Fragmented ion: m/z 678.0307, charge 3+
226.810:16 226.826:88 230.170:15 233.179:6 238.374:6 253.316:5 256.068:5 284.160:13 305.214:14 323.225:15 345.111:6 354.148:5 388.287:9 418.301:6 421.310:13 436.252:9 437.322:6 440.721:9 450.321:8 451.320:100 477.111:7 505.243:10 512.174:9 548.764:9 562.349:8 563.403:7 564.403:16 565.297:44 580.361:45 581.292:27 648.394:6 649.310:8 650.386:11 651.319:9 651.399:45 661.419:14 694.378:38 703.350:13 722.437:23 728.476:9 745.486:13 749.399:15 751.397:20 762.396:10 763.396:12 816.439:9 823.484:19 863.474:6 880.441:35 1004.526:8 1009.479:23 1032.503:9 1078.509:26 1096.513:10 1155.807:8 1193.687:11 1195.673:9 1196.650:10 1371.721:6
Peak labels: whole tag 305.214; y1 451.320; y2-H2O 562.349; y2 580.361; b2 581.292; y3 651.399; b3 694.378; y4 722.437; b4 751.397; b5-CH4SO 816.439; y5 823.484; b5 880.441; b6 1009.479; b7-H2O 1078.509; b7 1096.513
Match: [TMTpro]-M[Oxidation]ELGEESLTAAEK[TMTpro]
ID confidence: 99%
Runners-up: none found
Modified residues: a TMTpro tag on the N-terminus, oxidation on M1 and a TMTpro tag on K13
Theoretical neutral mass: 2031.0691 Da
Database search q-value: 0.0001

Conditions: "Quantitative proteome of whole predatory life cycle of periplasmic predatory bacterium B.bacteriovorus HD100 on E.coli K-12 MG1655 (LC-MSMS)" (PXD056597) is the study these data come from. This sample is of Bdellovibrio bacteriovorus HD100 origin. Recorded for this sample: strain: HD100 and K-12 MG1655; material: cell pellet; genotype: wild type; medium: Ca/HEPES buffer. The proteins underwent trypsin digestion. Instrument = Orbitrap Fusion Lumos.